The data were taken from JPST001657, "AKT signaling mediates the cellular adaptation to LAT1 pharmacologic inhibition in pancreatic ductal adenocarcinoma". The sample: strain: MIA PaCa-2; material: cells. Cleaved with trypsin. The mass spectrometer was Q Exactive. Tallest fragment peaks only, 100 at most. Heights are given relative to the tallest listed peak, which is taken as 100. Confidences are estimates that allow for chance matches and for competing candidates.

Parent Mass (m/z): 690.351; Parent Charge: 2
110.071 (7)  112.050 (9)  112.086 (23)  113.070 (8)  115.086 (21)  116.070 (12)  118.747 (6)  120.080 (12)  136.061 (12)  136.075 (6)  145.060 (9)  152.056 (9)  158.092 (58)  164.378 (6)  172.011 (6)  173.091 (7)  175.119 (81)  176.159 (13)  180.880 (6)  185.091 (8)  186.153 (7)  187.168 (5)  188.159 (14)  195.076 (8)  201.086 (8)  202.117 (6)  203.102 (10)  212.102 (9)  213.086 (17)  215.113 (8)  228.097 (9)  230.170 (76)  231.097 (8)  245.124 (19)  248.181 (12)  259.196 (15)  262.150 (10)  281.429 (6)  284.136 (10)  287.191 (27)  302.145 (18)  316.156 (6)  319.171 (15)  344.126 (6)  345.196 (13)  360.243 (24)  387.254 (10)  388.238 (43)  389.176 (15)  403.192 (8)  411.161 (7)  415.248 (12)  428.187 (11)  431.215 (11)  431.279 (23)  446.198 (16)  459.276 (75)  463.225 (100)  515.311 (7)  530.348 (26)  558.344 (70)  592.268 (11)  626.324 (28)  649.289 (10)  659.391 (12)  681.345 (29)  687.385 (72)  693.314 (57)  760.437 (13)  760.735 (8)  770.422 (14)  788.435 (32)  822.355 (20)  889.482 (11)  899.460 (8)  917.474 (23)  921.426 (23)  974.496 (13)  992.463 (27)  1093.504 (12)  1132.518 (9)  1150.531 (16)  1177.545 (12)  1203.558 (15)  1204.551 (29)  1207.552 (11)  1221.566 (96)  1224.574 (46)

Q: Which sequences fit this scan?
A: [TMT6plex]-GTAVETEGSGSR
Conf.: 99%

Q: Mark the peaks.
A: y5 at 463.225, y1 at 175.119, cleaved tag at 230.170, b3 at 459.276, b5 at 687.385, b4 at 558.344, y1-NH3 at 158.092, y7 at 693.314, b2 at 388.238, b6 at 788.435, precursor-H2O++ at 681.345, y10 at 992.463, b1 at 287.191, a4 at 530.348, a2 at 360.243, a3 at 431.279, y9 at 921.426, R-NH3 immonium at 112.086, b7 at 917.474, y8 at 822.355, y2-NH3 at 245.124, y3-NH3 at 302.145, ET-H2O internal at 213.086, y5-NH3 at 446.198, y3 at 319.171, a1 at 259.196, y4-NH3 at 389.176, b6-H2O at 770.422, a6 at 760.437, b8 at 974.496, a5 at 659.391, y11 at 1093.504, y6 at 592.268, a7 at 889.482, y2 at 262.150, ET-CO internal at 203.102, GS internal at 145.060, ET internal at 231.097, b7-H2O at 899.460, TA internal at 173.091

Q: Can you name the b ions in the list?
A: b1, b2, b3, b4, b5, b6, b7 and b8.

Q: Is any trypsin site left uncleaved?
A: Zero missed sites.

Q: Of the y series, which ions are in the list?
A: y1, y2, y3, y5, y6, y7, y8, y9, y10 and y11.